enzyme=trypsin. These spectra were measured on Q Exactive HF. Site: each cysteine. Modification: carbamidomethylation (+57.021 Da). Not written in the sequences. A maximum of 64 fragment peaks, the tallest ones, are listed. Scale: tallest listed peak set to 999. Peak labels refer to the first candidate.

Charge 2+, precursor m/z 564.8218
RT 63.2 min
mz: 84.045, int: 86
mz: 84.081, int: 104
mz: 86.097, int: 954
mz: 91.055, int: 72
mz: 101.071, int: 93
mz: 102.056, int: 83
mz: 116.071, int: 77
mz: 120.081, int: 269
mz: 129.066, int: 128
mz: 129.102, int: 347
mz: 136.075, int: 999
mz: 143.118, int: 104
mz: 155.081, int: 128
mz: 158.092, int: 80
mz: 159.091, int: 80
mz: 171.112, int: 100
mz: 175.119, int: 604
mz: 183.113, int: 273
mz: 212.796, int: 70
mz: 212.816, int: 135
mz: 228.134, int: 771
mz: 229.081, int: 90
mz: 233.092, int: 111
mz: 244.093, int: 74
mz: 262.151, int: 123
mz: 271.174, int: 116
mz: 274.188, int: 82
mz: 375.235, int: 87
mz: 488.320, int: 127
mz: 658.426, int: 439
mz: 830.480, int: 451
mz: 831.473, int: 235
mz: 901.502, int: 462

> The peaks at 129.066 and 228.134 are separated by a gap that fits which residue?
The spacing comes out at 99.068. That corresponds to valine (V), residue mass 99.068.

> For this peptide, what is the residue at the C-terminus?
Arginine (R)

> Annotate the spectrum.
y1 175.119; y2 262.151; y3 375.235; y4 488.320; y6 658.426; y8 830.480; y9 901.502; b2 129.066; b3 228.134; y1-NH3 158.092; a2 101.071; internal VA-CO 143.118; internal VA 171.112; internal AGD 244.093; Imm-L/I 86.097

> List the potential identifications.
  AGVAGDGLLLSR (very high)

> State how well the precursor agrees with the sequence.
Compared with the calculated m/z (564.8222), the error amounts to -0.7 ppm.